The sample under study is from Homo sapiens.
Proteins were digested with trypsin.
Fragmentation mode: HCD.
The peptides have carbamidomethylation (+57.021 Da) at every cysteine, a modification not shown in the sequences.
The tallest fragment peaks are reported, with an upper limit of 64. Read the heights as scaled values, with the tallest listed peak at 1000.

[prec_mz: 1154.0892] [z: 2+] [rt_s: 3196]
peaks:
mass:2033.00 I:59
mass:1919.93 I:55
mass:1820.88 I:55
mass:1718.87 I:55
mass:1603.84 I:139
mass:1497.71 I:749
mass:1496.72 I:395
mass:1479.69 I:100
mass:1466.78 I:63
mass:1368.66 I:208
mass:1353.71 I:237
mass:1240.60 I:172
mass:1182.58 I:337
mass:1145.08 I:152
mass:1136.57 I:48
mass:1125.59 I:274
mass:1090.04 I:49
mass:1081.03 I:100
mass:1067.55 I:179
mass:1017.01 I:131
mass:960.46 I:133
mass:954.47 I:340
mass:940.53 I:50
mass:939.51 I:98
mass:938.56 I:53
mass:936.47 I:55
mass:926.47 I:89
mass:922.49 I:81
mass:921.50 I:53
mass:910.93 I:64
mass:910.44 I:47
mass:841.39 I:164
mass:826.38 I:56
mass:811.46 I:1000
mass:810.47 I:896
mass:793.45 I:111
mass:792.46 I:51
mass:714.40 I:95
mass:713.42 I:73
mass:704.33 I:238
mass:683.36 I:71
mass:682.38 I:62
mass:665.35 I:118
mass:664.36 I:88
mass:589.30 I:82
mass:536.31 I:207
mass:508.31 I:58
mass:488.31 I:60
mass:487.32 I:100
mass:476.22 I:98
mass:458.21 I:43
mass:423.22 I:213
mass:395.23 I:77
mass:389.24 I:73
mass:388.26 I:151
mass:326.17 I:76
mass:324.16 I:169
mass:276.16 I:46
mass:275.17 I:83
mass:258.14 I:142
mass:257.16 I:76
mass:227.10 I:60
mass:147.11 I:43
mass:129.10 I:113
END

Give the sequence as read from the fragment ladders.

The neutral mass calculated from the precursor m/z 1154.0892 and charge 2+ is 2306.164 Da.

y series (read from the C-terminus; start 19.018, water plus a proton):
y1 147.11: +128.09 = K
y2 275.17: +128.06 = Q
y3 388.26: +113.09 = L/I
y4 487.32: +99.06 = V
y6 713.42: +226.10 = possibly E + P
y7 810.47: +97.05 = P
y8 939.51: +129.04 = tentatively E
y9 1125.59: +186.08 = W
y10 1240.60: +115.01 = D
y12 1466.78: +226.18 = tentatively L/I + L/I
y13 1603.84: +137.06 = H
y14 1718.87: +115.03 = D
Difference between MH+ and the last y ion: 588.30 = residues not identified by this step

The b ladder begins at 1.007 (a proton) and is read from the N-terminus:
b(n) 476.22: +475.21 = residues not identified by this step
b(n) 589.30: +113.08 = L/I
b(n) 704.33: +115.03 = D
b(n) 841.39: +137.06 = H
b(n) 954.47: +113.08 = L/I
b(n) 1067.55: +113.08 = L/I
b(n) 1182.58: +115.03 = D
b(n) 1368.66: +186.08 = W
b(n) 1497.71: +129.05 = tentatively E
b(n) 1919.93: +422.22 = residues not identified by this step
b(n) 2033.00: +113.07 = L/I
MH+ less water exceeds the last b ion by 256.16, corresponding to possibly K + Q

So far the sequence reads (475.21 Da)LDHLLDW(129.05 Da)P(226.10 Da)VLQK, with masses in place of the unread parts. Each L may be isoleucine.

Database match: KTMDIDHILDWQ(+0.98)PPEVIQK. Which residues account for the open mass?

Gap 475.21 -> KTMD (475.210)
Gap 129.05 -> Q(+0.98) (129.043)
Gap 226.10 -> PE (226.095)
The peptide's calculated mass is 2306.162 Da.

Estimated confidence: confident
Peak labels:
y(1) +K	147.11
y(2) +Q	275.17
y(3) +I	388.26
y(4) +V	487.32
y(6) +PE	713.42
y(7) +P	810.47
y(8) +Q(+0.98)	939.51
y(9) +W	1125.59
y(10) +D	1240.60
y(11) +L	1353.71
y(12) +I	1466.78
y(13) +H	1603.84
y(14) +D	1718.87
y(18)²⁺	1090.04
b(4)	476.22
b(5) +I	589.30
b(6) +D	704.33
b(7) +H	841.39
b(8) +I	954.47
b(9) +L	1067.55
b(10) +D	1182.58
b(11) +W	1368.66
b(12) +Q(+0.98)	1497.71
b(15)²⁺ +PPE	910.93
b(16) +V	1919.93
b(16)²⁺	960.46
b(17) +I	2033.00
b(17)²⁺	1017.01
b(18)²⁺ +Q	1081.03
y(1)-H2O	129.10
y(2)-H2O	257.16
y(2)-NH3	258.14
y(7)-H2O	792.46
y(7)-NH3	793.45
y(8)-H2O	921.50
y(8)-NH3	922.49
b(4)-H2O	458.21
b(8)-H2O	936.47
b(12)-H2O	1479.69
a(8)	926.47
precursor-H2O²⁺	1145.08
Q(+0.98)P internal	227.10
Q(+0.98)PP internal	324.16
PEV internal	326.17
PPEV internal	423.22
PPEVI internal	536.31
PPEVIQ internal	664.36